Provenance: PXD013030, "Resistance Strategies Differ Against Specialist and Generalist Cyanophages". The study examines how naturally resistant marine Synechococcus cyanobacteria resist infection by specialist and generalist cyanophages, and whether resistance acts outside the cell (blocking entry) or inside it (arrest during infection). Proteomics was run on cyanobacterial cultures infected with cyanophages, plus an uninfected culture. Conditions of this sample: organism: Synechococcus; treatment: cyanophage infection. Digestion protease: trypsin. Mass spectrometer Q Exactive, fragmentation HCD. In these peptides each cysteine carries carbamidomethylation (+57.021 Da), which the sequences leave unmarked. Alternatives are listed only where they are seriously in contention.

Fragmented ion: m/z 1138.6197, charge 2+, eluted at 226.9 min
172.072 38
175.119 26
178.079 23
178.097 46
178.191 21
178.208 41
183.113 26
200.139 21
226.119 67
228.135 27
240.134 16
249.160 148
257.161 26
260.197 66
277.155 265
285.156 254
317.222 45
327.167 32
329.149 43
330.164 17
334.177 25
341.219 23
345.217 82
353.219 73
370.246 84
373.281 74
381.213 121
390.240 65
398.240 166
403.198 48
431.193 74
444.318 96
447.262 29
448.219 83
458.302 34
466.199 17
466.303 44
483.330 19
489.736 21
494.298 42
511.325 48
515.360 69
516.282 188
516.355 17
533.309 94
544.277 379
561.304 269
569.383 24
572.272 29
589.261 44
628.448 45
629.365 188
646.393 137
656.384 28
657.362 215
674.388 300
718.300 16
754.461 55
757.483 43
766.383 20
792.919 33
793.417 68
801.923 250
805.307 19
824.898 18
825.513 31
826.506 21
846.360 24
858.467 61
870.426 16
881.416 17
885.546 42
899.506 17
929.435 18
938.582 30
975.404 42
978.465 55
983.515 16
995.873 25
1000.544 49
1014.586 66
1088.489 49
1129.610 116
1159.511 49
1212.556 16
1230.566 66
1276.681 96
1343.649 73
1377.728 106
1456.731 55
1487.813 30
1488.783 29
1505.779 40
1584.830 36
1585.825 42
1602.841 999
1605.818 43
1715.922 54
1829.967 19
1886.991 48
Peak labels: y2 +IK at 260.197; y3 +L at 373.281; y4 +A at 444.318; y5 +A at 515.360; y7 +EL at 757.483; y8 +Q at 885.546; y9 +E at 1014.586; y10 +D at 1129.610; y11 +F at 1276.681; y12 +T at 1377.728; y13 +Q at 1505.779; y14 +P at 1602.841; y14 2+ at 801.923; y15 +L at 1715.922; y15 2+ at 858.467; y16 +N at 1829.967; y17 +G at 1886.991; b2 +LY at 277.155; b3 +I at 390.240; b4 +G at 447.262; b5 +N at 561.304; b6 +L at 674.388; b8 +PQ at 899.506; b9 +T at 1000.544; y14-H2O at 1584.830; y14-NH3 at 1585.825; y14-H2O 2+ at 792.919; y14-NH3 2+ at 793.417; b5-NH3 at 544.277; b6-H2O at 656.384; b6-NH3 at 657.362; b9-NH3 at 983.515; a2 at 249.160; a5 at 533.309; a6 at 646.393; int GN at 172.072; int NL-CO at 200.139; int PQ at 226.119; int NL at 228.135; int IGN at 285.156; int PQT at 327.167; int YIG at 334.177; int IGNL at 398.240; int YIGN at 448.219; int PQTFD at 589.261; int PQTFDE at 718.300
Proposed peptide: LYIGNLPQTFDEQELAALIK
Probability correct: 0.99
Also possible: -
Mods: none
Elemental formula: C105H166N24O32
Precursor mass error: +6.5 ppm
Share of listed intensity explained: 69%
Cleavages seen: 16 of 19
Order taken from the database: L1-Y2, E14-L15, I19-K20